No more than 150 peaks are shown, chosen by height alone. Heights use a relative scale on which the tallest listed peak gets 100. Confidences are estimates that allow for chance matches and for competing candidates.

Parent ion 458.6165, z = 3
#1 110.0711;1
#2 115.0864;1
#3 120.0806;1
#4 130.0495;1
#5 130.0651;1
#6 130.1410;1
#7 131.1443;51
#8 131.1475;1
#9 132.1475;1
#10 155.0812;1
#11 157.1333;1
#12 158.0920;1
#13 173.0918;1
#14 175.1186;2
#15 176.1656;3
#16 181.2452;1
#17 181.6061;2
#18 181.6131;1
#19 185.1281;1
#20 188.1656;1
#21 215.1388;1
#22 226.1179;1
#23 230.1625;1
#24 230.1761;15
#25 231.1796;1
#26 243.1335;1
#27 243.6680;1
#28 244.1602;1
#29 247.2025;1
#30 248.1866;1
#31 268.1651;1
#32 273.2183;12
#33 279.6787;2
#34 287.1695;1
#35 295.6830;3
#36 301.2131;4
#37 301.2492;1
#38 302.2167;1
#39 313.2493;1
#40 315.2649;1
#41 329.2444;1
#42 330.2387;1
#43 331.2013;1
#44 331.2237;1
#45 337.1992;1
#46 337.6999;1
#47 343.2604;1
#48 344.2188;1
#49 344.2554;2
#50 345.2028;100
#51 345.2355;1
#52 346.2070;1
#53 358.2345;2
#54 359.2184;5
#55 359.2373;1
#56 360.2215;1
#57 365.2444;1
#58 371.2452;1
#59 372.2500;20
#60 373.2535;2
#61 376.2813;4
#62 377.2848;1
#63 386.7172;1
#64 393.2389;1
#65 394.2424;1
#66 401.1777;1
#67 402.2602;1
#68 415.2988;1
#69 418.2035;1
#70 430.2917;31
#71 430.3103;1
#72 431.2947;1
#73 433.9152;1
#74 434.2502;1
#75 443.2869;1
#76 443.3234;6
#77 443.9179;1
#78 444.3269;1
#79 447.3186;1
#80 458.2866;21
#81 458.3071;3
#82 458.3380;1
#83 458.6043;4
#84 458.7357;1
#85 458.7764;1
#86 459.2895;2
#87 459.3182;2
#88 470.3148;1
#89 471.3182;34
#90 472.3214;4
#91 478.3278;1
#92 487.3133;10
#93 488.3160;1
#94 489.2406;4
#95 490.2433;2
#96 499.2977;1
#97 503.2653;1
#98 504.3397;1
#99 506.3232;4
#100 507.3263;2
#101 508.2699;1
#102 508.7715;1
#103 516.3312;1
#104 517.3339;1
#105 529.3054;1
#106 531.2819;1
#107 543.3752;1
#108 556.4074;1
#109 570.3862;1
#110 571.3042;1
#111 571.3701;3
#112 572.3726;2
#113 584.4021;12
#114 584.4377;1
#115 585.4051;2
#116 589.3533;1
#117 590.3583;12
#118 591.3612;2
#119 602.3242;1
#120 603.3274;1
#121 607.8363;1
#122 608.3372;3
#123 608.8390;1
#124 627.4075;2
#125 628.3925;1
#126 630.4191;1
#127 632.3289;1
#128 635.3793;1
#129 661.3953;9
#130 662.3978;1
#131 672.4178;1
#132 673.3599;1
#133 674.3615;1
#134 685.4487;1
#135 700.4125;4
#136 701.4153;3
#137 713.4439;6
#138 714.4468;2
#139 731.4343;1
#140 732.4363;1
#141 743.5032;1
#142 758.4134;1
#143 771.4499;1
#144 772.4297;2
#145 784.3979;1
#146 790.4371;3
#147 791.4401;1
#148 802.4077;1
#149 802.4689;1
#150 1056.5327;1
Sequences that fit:
- (+229.16)-AAVIEAMT(-18.01)K(+229.16) | fairly high, 85%
- something else | very low, 15%
Calculated monoisotopic mass: 1372.8154 Da; Mass error: +8.9 ppm; From protein: Pyrroline-5-carboxylate reductase (proC, P0A9L8); Species: Escherichia coli; Observed mass: 1372.828 Da; Order taken from the database: none
Ions assigned:
* 130.1410 = reporter
* 131.1443 = reporter
* 131.1475 = reporter
* 132.1475 = reporter isotope
* 230.1625 = y2²⁺
* 273.2183 = a1
* 287.1695 = y3-NH3²⁺
* 295.6830 = y3²⁺
* 301.2131 = b1
* 302.2167 = b1 isotope
* 331.2013 = y4²⁺
* 344.2554 = a2
* 372.2500 = b2
* 373.2535 = b2 isotope
* 376.2813 = y1
* 377.2848 = y1 isotope
* 386.7172 = y5-H2O²⁺
* 443.3234 = a3
* 444.3269 = a3 isotope
* 471.3182 = b3
* 472.3214 = b3 isotope
* 556.4074 = a4
* 584.4021 = b4
* 585.4051 = b4 isotope
* 590.3583 = y3
* 591.3612 = y3 isotope
* 661.3953 = y4
* 662.3978 = y4 isotope
* 685.4487 = a5
* 713.4439 = b5
* 714.4468 = b5 isotope
* 772.4297 = y5-H2O
* 790.4371 = y5
* 791.4401 = y5 isotope

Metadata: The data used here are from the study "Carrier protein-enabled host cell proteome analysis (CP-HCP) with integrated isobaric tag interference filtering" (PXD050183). Taxonomy: Escherichia coli. Recorded for this sample: strain: DH5-alpha; material: cell lysate digest; medium: LB broth. Proteins were proteolysed with trypsin. The measurements used Orbitrap Fusion as the mass spectrometer and HCD for fragmentation.